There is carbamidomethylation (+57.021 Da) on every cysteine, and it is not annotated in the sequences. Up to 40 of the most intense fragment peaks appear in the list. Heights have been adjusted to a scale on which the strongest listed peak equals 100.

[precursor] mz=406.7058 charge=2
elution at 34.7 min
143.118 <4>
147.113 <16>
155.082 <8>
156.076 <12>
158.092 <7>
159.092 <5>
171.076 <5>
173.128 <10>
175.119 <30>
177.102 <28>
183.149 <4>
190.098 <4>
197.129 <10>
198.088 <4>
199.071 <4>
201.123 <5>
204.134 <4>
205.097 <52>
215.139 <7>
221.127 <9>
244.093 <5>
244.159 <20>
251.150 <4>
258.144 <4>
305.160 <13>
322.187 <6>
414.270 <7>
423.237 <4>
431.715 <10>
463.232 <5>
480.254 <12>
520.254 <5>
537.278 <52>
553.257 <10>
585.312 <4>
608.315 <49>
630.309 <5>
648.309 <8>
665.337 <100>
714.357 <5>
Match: FGAGGTFR, firm
Modifications: none | Molecular formula: C37H53N11O10 | Bond coverage: 7 of 7 | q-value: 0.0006 | Protein: Keratin, type I cytoskeletal 19 (A0A3Q2L5E0) | Location: 25-32 | Taxon: Equus caballus
Assigned peaks:
mz,ion
175.119,y1
322.187,y2
423.237,y3
480.254,y4
537.278,y5
608.315,y6
665.337,y7
205.097,b2
158.092,y1-NH3
305.160,y2-NH3
463.232,y4-NH3
520.254,y5-NH3
648.309,y7-NH3
177.102,a2

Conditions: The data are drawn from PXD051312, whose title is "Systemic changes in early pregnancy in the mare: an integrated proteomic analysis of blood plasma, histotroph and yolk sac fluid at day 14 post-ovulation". Species: Equus caballus. The peptides result from digestion with trypsin. Fragmented using HCD.